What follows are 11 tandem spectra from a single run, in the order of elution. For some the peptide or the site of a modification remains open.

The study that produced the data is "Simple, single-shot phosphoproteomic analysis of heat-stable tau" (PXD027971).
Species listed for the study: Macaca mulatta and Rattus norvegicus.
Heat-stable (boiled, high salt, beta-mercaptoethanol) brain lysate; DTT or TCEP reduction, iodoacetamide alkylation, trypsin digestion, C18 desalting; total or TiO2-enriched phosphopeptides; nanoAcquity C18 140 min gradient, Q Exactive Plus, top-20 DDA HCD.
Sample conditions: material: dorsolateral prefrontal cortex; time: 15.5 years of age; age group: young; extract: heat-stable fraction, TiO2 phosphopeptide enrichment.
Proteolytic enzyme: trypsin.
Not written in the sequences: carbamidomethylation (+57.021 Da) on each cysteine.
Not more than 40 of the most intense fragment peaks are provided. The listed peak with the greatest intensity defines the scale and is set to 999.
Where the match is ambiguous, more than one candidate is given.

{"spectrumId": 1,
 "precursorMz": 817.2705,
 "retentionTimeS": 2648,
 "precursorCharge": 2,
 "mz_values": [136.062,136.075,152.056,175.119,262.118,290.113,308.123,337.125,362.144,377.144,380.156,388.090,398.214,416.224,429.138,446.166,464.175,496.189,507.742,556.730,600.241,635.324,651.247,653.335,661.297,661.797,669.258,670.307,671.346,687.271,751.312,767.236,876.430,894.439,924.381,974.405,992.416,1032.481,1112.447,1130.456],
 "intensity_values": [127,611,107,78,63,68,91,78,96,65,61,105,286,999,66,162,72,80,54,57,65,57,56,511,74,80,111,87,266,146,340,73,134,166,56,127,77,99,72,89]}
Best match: SGYS(ph)S(ph)PGSPGTPGS(ph)R (confidence 25%); SGYS(ph)S(ph)PGSPGT(ph)PGSR (confidence 20%); S(ph)GYSS(ph)PGSPGTPGS(ph)R (confidence 15%); S(ph)GYSS(ph)PGSPGT(ph)PGSR (confidence 10%); something else (confidence 30%)
Peak assignments for the leading candidate: y1 (175.119), y4 (496.189), y7 (751.312), y10 (992.416), b3 (308.123), y4-H3PO4 (398.214), y7-H3PO4 (653.335), y10-H3PO4 (894.439), y10-H2O (974.405), b3-H2O (290.113), b4-H3PO4 (377.144), internal GYS(ph) (388.090), Y immonium (136.075)

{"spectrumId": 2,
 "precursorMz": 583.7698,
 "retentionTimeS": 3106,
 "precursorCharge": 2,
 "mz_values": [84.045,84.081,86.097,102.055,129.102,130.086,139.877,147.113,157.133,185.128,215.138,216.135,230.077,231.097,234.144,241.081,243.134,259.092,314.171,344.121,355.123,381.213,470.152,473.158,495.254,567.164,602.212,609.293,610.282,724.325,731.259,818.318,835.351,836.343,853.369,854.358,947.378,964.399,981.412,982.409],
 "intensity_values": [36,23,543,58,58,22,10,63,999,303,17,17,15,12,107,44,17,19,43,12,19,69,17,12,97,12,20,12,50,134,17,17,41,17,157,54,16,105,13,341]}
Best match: AIEENN(deam)NFSK (confidence 75%); ALEENN(deam)NFSK (confidence 10%); AIEEN(deam)NNFSK (confidence 10%)
Peak assignments for the leading candidate: y1 (147.113), y2 (234.144), y3 (381.213), y4 (495.254), y5 (610.282), y6 (724.325), y7 (853.369), y8 (982.409), b2 (185.128), b3 (314.171), y1-H2O (129.102), y1-NH3 (130.086), y2-H2O (216.135), y7-H2O (835.351), y7-NH3 (836.343), y8-H2O (964.399), a2 (157.133), internal IE-CO (215.138), internal NN(deam) (230.077), internal EE-CO (231.097), internal EE-H2O (241.081), internal IE (243.134), internal EE (259.092), internal NN(deam)N (344.121), E-H2O immonium (84.045), K-NH3 immonium (84.081), L/I immonium (86.097), E immonium (102.055)

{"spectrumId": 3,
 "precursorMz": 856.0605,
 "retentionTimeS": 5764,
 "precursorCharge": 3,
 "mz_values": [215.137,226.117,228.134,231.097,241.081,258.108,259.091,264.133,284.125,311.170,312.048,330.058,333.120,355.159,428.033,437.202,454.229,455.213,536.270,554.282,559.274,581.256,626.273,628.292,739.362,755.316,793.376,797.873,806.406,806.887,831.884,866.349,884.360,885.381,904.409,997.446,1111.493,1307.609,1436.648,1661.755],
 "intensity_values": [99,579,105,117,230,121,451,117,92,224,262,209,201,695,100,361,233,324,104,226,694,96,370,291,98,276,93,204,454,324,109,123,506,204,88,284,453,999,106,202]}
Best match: EEITVQGM(ox)PQEPVNIEEGDGYSK with an M+1 precursor (confidence 90%)
Modifications: oxidation on M8
Monoisotopic mass: 2564.1588 Da
Matched intensity: 69%
Peak assignments: y4 (454.229), y6 (626.273), y7 (755.316), y8 (884.360), y9 (997.446), y10 (1111.493), y12 (1307.609), y13 (1436.648), y15 (1661.755), b2 (259.091), b8 (904.409), y4-NH3 (437.202), y8-H2O (866.349), b2-H2O (241.081), b4-H2O (455.213), b5-H2O (554.282), b7-H2O (739.362), a2 (231.097), internal IT (215.137), internal PQ (226.117), internal VQ (228.134), internal QE (258.108), internal PVN (311.170), internal QGM(ox) (333.120), internal PQE (355.159)

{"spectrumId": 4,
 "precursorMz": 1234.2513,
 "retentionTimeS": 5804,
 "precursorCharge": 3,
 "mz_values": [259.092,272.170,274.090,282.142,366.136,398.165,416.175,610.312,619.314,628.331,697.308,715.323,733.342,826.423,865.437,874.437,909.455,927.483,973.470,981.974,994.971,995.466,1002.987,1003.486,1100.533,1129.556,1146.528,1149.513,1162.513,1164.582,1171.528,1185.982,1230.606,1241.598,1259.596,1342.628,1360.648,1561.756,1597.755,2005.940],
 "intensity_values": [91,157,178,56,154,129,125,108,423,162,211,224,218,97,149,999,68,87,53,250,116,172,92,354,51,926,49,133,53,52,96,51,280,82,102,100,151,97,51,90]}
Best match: SGTSTPTTPGSTAITPGT(ph)PPSYSSRTPGTPGTPSYPR with an M+1 precursor (confidence 75%); SGTSTPTTPGSTAIT(ph)PGTPPSYSSRTPGTPGTPSYPR with an M+1 precursor (confidence 10%); something else (confidence 15%)
Peak assignments for the leading candidate: y2 (272.170), y5 (619.314), y8 (874.437), y11 (1129.556), y12 (1230.606), y19^2 (1002.987), b8 (733.342), b13 (1146.528), b14 (1259.596), b15 (1360.648), b5-H2O (416.175), b8-H2O (715.323), b14-H2O (1241.598), b15-H2O (1342.628), b18-H3PO4 (1597.755), internal PPS (282.142), y19^2 13C (1003.486)

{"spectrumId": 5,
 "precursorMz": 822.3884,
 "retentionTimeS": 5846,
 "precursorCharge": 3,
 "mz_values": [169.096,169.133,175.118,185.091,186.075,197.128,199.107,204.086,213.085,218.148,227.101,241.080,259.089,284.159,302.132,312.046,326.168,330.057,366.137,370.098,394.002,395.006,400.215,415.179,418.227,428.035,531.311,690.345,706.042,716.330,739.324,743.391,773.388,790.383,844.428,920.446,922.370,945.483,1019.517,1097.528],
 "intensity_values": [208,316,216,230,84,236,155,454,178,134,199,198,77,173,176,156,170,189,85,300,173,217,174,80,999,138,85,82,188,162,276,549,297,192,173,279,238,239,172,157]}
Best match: MVKPTTDFVSSS(ph)SATTPDIPSSK with an M+2 precursor (confidence 30%); MVKPTTDFVSSSS(ph)ATTPDIPSSK with an M+2 precursor (confidence 25%); MVKPTTDFVSS(ph)SSATTPDIPSSK with an M+2 precursor (confidence 20%); MVKPTTDFVS(ph)SSSATTPDIPSSK with an M+2 precursor (confidence 15%)
Peak assignments for the leading candidate: y4 (418.227), y5 (531.311), y7 (743.391), y9 (945.483), b7 (773.388), b8 (920.446), b9 (1019.517), y4-H2O (400.215), internal PDI (326.168), internal PTTD (415.179)

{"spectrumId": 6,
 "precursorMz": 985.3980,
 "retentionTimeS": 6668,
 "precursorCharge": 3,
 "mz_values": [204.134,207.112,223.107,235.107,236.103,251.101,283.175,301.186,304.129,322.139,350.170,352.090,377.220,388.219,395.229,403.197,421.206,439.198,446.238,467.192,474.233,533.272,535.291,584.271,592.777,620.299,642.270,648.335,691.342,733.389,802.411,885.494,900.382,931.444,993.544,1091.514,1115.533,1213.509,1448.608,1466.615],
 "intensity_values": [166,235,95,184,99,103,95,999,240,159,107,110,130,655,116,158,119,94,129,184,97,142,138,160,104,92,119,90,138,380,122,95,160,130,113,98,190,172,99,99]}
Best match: AYSYVASS(ph)SPPLSPSS(ph)PSES(ph)PTFSPGK (confidence 20%); AYSYVASSS(ph)PPLSPS(ph)SPSES(ph)PTFSPGK (confidence 15%); AYSYVASSSPPLS(ph)PS(ph)SPSES(ph)PTFSPGK (confidence 15%); AYSYVASS(ph)SPPLS(ph)PSSPSES(ph)PTFSPGK (confidence 15%); something else (confidence 35%)
Peak assignments for the leading candidate: y2 (204.134), y3 (301.186), y4 (388.219), y5 (535.291), y7 (733.389), y8 (900.382), y11 (1213.509), b2 (235.107), b3 (322.139), b5 (584.271), y3-H2O (283.175), y8-H3PO4 (802.411), y9-H3PO4 (931.444), y11-H3PO4 (1115.533), y14-H3PO4 (1466.615), b3-H2O (304.129), b4-H2O (467.192), a2 (207.112), internal YS-CO (223.107), internal YS (251.101), internal SYV (350.170), internal S(ph)SP (352.090), internal SPPL (395.229), internal SYVA (421.206)

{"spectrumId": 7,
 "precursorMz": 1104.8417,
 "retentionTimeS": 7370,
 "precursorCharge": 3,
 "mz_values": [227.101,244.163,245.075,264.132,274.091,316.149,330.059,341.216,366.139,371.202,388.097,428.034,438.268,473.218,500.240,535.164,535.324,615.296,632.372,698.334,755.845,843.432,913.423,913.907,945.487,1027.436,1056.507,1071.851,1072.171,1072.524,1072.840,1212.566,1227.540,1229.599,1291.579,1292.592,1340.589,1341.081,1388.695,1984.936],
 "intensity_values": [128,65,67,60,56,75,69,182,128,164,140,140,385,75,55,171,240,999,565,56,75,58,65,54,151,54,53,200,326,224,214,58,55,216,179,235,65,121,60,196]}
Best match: RVDEFPVRDDPS(ph)DVTDEDEALAQPPPPPK with an M+1 precursor (confidence 90%)
Modifications: phosphorylation on S12
Monoisotopic mass: 3310.5031 Da
Matched intensity: 59%
Peak assignments: y2 (244.163), y3 (341.216), y4 (438.268), y5 (535.324), y6 (632.372), y13 (1388.695), b3 (371.202), b4 (500.240), b7 (843.432), b10^2 (615.296), y19-H3PO4 (1984.936), b10-NH3 (1212.566), b12-H3PO4^2 (698.334), b13-H3PO4^2 (755.845), b16-H3PO4^2 (913.423), b22-H3PO4^2 (1227.540), b23-H3PO4^2 (1291.579), parent-H3PO4^3 (1071.851), internal DE (245.075), internal DVT (316.149)

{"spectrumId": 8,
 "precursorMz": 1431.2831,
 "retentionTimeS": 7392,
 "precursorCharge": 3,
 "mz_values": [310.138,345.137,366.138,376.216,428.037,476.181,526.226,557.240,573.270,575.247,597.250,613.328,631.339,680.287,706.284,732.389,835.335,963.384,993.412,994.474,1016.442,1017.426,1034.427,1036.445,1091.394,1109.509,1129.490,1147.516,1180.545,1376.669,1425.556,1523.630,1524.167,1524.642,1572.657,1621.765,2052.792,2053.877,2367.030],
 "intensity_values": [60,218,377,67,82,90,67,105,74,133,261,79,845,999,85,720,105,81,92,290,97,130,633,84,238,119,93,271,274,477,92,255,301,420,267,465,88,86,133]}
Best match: SQEMVMEQAIPPDSAET(ph)PTDSETDGSTPVADFDTPGTTQK with an M+1 precursor (confidence 50%); SQEMVMEQAIPPDS(ph)AETPTDSETDGSTPVADFDTPGTTQK with an M+1 precursor (confidence 30%); something else (confidence 20%)
Peak assignments for the leading candidate: y3 (376.216), y6 (631.339), y7 (732.389), y9 (994.474), y10 (1109.509), y11 (1180.545), y13 (1376.669), y16 (1621.765), y23 (2367.030), y30^2 (1572.657), b3 (345.137), b4 (476.181), b5 (575.247), b6 (706.284), b7 (835.335), b8 (963.384), b9 (1034.427), b10 (1147.516), y6-H2O (613.328), b5-H2O (557.240), b10-H2O (1129.490), internal PPD (310.138), internal PPDSAE (597.250)

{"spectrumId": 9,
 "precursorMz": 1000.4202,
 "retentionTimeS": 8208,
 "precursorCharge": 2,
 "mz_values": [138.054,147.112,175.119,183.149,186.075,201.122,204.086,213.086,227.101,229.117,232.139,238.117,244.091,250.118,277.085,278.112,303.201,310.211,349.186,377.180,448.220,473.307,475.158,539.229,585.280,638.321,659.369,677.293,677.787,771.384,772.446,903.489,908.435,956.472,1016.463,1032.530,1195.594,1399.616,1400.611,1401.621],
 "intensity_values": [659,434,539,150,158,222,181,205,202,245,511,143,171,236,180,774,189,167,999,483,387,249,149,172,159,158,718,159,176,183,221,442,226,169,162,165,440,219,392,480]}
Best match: TGYES(ph)GEYEMLGEGLGVK with an M+1 precursor (confidence 60%); TGY(ph)ESGEYEMLGEGLGVK with an M+1 precursor (confidence 20%); T(ph)GYESGEYEMLGEGLGVK with an M+1 precursor (confidence 10%)
Peak assignments for the leading candidate: y1 (147.112), y3 (303.201), y5 (473.307), y7 (659.369), y8 (772.446), y9 (903.489), y10 (1032.530), y11 (1195.594), internal GEG (244.091)

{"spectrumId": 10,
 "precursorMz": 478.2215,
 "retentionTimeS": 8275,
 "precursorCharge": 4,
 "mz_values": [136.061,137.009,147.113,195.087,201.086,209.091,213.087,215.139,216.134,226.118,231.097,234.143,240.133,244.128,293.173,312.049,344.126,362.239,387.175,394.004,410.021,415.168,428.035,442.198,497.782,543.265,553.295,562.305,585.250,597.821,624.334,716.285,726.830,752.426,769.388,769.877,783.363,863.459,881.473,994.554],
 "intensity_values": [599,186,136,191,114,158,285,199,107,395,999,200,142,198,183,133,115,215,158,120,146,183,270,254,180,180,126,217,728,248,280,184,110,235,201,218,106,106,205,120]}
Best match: HGGYKPSDEHKTDLNPD (confidence 90%)
Modifications: none
Monoisotopic mass: 1908.8602 Da
Matched intensity: 24%
Protein: Creatine kinase B-type (CKB, A0A5F8ARU4)
Peptide ends: one end was not made by the enzyme
Peak assignments: y2 (231.097), b2 (195.087), b4 (415.168), b5 (543.265), b13^2 (726.830), b14^2 (783.363), y2-H2O (213.087), a4 (387.175)

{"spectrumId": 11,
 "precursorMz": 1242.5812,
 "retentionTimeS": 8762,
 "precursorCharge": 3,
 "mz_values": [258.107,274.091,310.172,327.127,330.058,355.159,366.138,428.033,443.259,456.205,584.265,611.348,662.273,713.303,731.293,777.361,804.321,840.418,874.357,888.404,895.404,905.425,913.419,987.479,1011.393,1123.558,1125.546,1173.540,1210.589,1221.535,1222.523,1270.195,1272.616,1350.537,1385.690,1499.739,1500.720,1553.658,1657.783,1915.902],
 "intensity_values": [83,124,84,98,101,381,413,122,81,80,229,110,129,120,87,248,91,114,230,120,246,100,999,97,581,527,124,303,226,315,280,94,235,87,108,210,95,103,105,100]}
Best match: VGGTKPAGGDFGEVLNSAANASATTTEPLPEQTQES(ph)L with an M+1 precursor (confidence 60%); VGGTKPAGGDFGEVLNSAANASATTTEPLPEQT(ph)QESL with an M+1 precursor (confidence 25%); something else (confidence 15%)
Peak assignments for the leading candidate: y8 (1011.393), y10 (1221.535), b5 (443.259), b7 (611.348), b10 (840.418), b11 (987.479), b13 (1173.540), b14 (1272.616), b15 (1385.690), b16 (1499.739), y8-H3PO4 (913.419), y10-H3PO4 (1123.558), internal EQ (258.107), internal PEQ (355.159), internal PEQT (456.205), internal PEQTQ (584.265), internal PEQTQE (713.303)